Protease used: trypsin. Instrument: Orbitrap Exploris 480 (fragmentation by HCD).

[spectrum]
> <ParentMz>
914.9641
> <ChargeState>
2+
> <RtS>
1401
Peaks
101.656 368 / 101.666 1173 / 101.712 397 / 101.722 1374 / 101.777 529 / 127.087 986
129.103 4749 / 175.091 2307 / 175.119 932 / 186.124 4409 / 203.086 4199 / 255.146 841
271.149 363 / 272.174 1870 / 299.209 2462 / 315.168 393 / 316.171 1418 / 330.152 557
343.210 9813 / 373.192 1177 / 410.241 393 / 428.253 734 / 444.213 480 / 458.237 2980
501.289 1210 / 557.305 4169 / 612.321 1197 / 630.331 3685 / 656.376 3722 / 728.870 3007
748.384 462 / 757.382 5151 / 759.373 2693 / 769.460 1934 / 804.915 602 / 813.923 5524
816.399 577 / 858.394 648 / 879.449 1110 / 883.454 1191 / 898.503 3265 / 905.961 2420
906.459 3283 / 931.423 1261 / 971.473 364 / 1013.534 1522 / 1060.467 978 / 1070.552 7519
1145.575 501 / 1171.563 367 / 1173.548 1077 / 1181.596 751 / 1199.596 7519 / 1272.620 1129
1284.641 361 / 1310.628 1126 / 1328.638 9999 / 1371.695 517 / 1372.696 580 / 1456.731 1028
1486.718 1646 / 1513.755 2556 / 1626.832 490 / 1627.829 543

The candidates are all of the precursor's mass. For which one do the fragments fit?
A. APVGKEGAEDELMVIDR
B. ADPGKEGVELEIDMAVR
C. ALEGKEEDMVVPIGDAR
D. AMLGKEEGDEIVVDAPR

It is D, AMLGKEEGDEIVVDAPR.

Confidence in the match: confident
Fragment matches: a2 at 175.09 | y1 at 175.12 | GK internal at 186.12 | b2 at 203.09 | y2-NH3 at 255.15 | y2 at 272.17 | LGK internal at 299.21 | GKE internal at 315.17 | b3 at 316.17 | y3 at 343.21 | b4 at 373.19 | LGKE internal at 428.25 | GKEE internal at 444.21 | y4 at 458.24 | b5 at 501.29 | y5 at 557.31 | b6-H2O at 612.32 | b6 at 630.33 | y6 at 656.38 | y13 2+ at 728.87 | y14 2+ at 757.38 | b7 at 759.37 | y7 at 769.46 | y15-H2O 2+ at 804.92 | y15 2+ at 813.92 | b8 at 816.40 | y16 2+ at 879.45 | y8 at 898.50 | precursor-H2O 2+ at 905.96 | precursor-H2O 2+ M+1 at 906.46 | b9 at 931.42 | y9 at 1013.53 | b10 at 1060.47 | y10 at 1070.55 | b11 at 1173.55 | y11 at 1199.60 | b12 at 1272.62 | y12-H2O at 1310.63 | y12 at 1328.64 | b13 at 1371.70 | b13 M+1 at 1372.70 | y13 at 1456.73 | b14 at 1486.72 | y14 at 1513.76 | y15 at 1626.83 | y15 M+1 at 1627.83